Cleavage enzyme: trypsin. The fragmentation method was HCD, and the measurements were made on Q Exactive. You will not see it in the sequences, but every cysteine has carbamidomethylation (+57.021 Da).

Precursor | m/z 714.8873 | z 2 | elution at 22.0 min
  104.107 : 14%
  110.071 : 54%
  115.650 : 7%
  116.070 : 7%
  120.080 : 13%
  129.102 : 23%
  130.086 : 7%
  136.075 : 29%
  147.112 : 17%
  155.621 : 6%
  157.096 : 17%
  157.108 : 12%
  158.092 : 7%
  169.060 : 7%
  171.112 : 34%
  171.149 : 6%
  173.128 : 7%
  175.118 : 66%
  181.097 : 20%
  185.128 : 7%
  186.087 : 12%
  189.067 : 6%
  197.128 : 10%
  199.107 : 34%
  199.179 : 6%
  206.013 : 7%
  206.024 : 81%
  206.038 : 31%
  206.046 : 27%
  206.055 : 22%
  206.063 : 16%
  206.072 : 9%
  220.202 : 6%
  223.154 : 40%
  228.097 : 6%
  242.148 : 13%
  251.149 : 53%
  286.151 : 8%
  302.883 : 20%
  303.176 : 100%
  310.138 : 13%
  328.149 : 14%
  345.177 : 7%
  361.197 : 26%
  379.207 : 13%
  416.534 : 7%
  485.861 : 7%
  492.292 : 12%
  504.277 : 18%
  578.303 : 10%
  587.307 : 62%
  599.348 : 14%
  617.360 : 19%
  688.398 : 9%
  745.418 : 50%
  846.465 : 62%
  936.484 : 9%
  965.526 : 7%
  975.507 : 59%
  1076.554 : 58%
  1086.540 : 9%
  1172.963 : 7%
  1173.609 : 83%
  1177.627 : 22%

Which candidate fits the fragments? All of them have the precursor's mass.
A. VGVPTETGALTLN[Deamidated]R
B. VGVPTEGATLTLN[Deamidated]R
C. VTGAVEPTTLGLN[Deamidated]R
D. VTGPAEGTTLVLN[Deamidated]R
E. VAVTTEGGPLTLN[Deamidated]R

Option A. Tally of matched b and y ions: 11 for A, 9 for B, 1 for C, 1 for D and 4 for E.

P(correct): 98%
Matched peaks: y(11) (1173.609), y(1) (175.118), y(8) (846.465), y(11)(2+) (587.307), y(9) (975.507), y(10) (1076.554), y(7) (745.418), a(2) (129.102), y(5) (617.360), y(4) (504.277), b(2) (157.096), y(5)-18 (599.348), int PTE (328.149), int GAL (242.148), int PTE-18 (310.138), y(1)-18 (157.108), y(11)-18(2+) (578.303), y(6) (688.398), y(1)-17 (158.092)